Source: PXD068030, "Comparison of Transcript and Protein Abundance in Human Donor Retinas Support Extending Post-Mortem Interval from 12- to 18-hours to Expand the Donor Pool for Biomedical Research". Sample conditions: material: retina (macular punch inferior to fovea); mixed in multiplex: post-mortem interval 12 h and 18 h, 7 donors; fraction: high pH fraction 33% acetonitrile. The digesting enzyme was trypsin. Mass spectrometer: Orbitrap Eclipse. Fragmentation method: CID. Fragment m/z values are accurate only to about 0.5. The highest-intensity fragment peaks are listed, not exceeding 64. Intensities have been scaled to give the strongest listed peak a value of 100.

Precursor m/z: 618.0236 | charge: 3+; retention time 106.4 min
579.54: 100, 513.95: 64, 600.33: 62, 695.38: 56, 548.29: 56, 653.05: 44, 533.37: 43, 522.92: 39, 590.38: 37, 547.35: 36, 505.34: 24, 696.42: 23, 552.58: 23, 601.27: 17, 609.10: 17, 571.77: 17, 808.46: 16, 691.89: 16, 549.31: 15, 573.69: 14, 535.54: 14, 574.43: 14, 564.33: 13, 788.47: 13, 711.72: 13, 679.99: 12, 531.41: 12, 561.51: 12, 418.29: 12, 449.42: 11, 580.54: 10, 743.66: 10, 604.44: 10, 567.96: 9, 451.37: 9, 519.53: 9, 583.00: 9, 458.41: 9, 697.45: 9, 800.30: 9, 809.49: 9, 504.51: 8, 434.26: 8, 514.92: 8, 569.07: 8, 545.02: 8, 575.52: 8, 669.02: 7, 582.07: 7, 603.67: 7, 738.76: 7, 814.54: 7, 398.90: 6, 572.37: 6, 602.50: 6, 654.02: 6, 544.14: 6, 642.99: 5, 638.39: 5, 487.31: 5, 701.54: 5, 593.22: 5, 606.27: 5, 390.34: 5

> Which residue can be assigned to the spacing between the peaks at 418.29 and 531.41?
Spacing 113.12 -> leucine or isoleucine (L/I), residue mass 113.08.

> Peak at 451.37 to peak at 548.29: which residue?
Here the gap is 96.92, a match for proline (P) with its residue mass of 97.05.

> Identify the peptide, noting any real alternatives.
(+304.21)-LLPSVTELFPEFR
Assignment confidence: confident, 99%
Next best: none

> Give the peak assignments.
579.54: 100 b8(2+), 513.95: 64 b7-H2O(2+), 600.33: 62 a3, 695.38: 56 y5, 548.29: 56 y4, 653.05: 44 b9(2+), 533.37: 43 ?, 522.92: 39 b7(2+), 590.38: 37 ?, 547.35: 36 ?, 505.34: 24 ?, 696.42: 23 y5+i, 552.58: 23 ?, 601.27: 17 ?, 609.10: 17 ?, 571.77: 17 ?, 808.46: 16 y6, 691.89: 16 ?, 549.31: 15 y4+i, 573.69: 14 ?, 535.54: 14 ?, 574.43: 14 ?, 564.33: 13 ?, 788.47: 13 ?, 711.72: 13 ?, 679.99: 12 ?, 531.41: 12 b2, 561.51: 12 ?, 418.29: 12 b1, 449.42: 11 ?, 580.54: 10 ?, 743.66: 10 ?, 604.44: 10 ?, 567.96: 9 ?, 451.37: 9 y3, 519.53: 9 ?, 583.00: 9 ?, 458.41: 9 b6(2+), 697.45: 9 ?, 800.30: 9 ?, 809.49: 9 y6+i, 504.51: 8 ?, 434.26: 8 y3-NH3, 514.92: 8 ?, 569.07: 8 ?, 545.02: 8 ?, 575.52: 8 ?, 669.02: 7 ?, 582.07: 7 ?, 603.67: 7 ?, 738.76: 7 ?, 814.54: 7 b5, 398.90: 6 ?, 572.37: 6 ?, 602.50: 6 ?, 654.02: 6 ?, 544.14: 6 ?, 642.99: 5 ?, 638.39: 5 ?, 487.31: 5 ?, 701.54: 5 b10(2+), 593.22: 5 ?, 606.27: 5 ?, 390.34: 5 a1